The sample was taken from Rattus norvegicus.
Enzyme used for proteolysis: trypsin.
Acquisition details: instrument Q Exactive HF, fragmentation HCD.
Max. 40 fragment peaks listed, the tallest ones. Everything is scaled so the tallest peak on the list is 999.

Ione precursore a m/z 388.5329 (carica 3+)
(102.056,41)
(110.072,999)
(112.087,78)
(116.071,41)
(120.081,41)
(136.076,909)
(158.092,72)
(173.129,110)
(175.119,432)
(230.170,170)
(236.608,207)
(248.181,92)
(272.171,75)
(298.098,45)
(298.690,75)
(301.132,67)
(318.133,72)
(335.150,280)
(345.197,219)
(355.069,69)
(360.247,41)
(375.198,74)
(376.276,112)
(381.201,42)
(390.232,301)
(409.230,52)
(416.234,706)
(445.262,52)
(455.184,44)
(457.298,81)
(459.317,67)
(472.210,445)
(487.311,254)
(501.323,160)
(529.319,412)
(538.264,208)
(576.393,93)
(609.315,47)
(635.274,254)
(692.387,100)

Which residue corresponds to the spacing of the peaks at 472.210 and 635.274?
The spacing of 163.064 matches tyrosine (Y), whose residue mass is 163.063.

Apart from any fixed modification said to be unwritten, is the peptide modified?
Yes. Modification list: a TMT 6/10/11-plex tag on the N-terminus and carbamidomethylation on C6.

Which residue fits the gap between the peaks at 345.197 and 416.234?
Subtraction gives 71.037, which matches the residue mass of alanine (A) (71.037).

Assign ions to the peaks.
y1 = 175.119, y2 = 335.150, y3 = 472.210, y3++ = 236.608, y4 = 635.274, b1 = 345.197, b2 = 416.234, b3 = 529.319, b4 = 692.387, y1-NH3 = 158.092, y3-NH3 = 455.184, a3 = 501.323, HC(+57.02) internal = 298.098, YH internal = 301.132, Imm-H = 110.072, Imm-R-NH3 = 112.087, Imm-Y = 136.076, whole tag = 230.170

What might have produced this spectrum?
(+229.16)-DAIYHC(+57.02)R - 99%